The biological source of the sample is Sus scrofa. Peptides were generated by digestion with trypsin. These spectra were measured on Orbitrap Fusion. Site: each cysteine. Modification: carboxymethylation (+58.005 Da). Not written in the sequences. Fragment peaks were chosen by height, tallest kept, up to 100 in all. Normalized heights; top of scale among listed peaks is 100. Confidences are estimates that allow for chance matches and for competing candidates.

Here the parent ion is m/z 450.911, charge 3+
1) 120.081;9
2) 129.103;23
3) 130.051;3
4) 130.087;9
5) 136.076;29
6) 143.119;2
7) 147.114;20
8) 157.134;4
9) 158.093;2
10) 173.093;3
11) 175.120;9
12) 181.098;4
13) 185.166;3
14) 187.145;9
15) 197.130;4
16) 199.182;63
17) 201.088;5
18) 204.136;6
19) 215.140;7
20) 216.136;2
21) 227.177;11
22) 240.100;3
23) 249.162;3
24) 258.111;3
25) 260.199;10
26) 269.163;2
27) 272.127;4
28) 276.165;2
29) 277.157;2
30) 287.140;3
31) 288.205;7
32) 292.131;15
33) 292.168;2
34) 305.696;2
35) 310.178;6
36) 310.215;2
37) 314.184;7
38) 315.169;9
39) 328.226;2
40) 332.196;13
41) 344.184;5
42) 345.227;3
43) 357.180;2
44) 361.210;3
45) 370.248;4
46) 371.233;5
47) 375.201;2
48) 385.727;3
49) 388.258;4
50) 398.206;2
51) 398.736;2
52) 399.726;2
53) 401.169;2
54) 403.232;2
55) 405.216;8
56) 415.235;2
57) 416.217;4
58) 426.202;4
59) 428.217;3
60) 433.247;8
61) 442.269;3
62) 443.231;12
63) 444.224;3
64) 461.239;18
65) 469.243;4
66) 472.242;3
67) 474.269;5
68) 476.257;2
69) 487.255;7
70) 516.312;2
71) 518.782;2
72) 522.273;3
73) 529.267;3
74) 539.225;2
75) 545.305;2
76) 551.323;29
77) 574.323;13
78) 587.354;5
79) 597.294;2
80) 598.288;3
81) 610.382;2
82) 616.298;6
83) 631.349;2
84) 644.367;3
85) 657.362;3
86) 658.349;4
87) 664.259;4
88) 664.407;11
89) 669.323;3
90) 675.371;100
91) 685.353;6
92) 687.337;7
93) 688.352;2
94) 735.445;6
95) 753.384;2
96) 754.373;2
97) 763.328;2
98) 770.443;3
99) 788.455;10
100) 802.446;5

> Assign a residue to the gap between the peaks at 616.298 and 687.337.
With a residue mass of 71.037, alanine (A) matches the gap of 71.039.

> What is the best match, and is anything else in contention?
SKAEAEALYQIK
Certainty: 99%

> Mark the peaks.
y1-H2O+ 129.10, y1-NH3+ 130.09, imm. Y 136.08, y1+ 147.11, b2+ 216.14, y2+ 260.20, b3-H2O+ 269.16, int(AEA) 272.13, y4++ 276.17, y3-H2O+ 370.25, y3-NH3+ 371.23, y3+ 388.26, b4-H2O+ 398.21, int(AEAE) 401.17, int(LYQ) 405.22, b4+ 416.22, b5-H2O+ 469.24, int(ALYQ) 476.26, b5+ 487.26, y4+ 551.32, b6-H2O+ 598.29, b6+ 616.30, y5+ 664.41, b7-H2O+ 669.32, b7+ 687.34, y6+ 735.45

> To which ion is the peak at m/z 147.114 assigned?
mz=147.114; ion=y1+; description=the last residue (K), charge 1+